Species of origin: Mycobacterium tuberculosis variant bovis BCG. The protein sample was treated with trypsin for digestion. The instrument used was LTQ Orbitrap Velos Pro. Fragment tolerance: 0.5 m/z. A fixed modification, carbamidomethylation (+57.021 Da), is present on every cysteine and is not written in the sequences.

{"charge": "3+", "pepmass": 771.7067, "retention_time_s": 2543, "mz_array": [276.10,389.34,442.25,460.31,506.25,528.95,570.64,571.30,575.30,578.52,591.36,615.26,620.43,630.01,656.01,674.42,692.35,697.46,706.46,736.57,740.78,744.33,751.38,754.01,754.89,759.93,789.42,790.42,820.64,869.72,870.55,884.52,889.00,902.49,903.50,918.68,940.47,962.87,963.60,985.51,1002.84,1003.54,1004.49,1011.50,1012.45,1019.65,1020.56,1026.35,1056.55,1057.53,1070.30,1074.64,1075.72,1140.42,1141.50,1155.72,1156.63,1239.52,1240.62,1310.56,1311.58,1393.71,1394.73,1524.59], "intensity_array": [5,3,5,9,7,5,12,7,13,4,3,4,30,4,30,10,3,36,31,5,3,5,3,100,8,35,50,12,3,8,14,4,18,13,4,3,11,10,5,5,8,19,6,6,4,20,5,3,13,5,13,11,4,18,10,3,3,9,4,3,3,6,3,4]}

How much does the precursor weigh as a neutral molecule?
The expression (m/z − 1.00728) × 3 evaluates to 2312.098 Da.

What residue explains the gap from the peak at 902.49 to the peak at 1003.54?
Subtraction gives 101.05, which matches the residue mass of threonine (T) (101.05).

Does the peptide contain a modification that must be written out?
Yes. To report: oxidation on M2.

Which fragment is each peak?
276.10 is y2 +TR, 389.34 is y3 +L, 460.31 is y4 +A, 575.30 is y5 +D, 674.42 is y6 +V, 789.42 is y7 +D, 902.49 is y8 +I, 1003.54 is y9 +T, 1074.64 is y10 +A, 591.36 is b6, 940.47 is b9 +DYA, 1011.50 is b10 +A, 1140.42 is b11 +E, 570.64 is b11(2+), 1239.52 is b12 +V, 620.43 is b12(2+), 1310.56 is b13 +A, 656.01 is b13(2+), 706.46 is b14(2+) +T, 1524.59 is b15 +I, 869.72 is b17(2+) +DV, 962.87 is b19(2+) +DA, 1019.65 is b20(2+) +L, 1070.30 is b21(2+) +T, 442.25 is y4-H2O, 884.52 is y8-H2O, 985.51 is y9-H2O, 1056.55 is y10-H2O, 1155.72 is y11-H2O, 1156.63 is y11-NH3, 578.52 is y11-H2O(2+), 1393.71 is b14-H2O, 697.46 is b14-H2O(2+), 754.01 is b15-H2O(2+), 790.42 is y7+i, 903.50 is y8+i, 1004.49 is y9+i, 1012.45 is b10+i, 1075.72 is y10+i, 1141.50 is b11+i, 1240.62 is b12+i, 1311.58 is b13+i, 1394.73 is b14-H2O+i

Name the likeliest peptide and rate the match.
{"PM(+15.99)GAAFDYAAEVATIDVDALTR": "99%"}

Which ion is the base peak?
The ion b15-H2O(2+) accounts for m/z 754.01: the first 15 residues (PMGAAFDYAAEVATI), charge 2+ after loss of water.

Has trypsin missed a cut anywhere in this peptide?
Zero missed sites.

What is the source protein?
Catalase-peroxidase (katG, P9WIE5), residues 57 to 78.

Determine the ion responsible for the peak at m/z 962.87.
Ion b19(2+) is the peak at m/z 962.87: the first 19 residues (PMGAAFDYAAEVATIDVDA), charge 2+.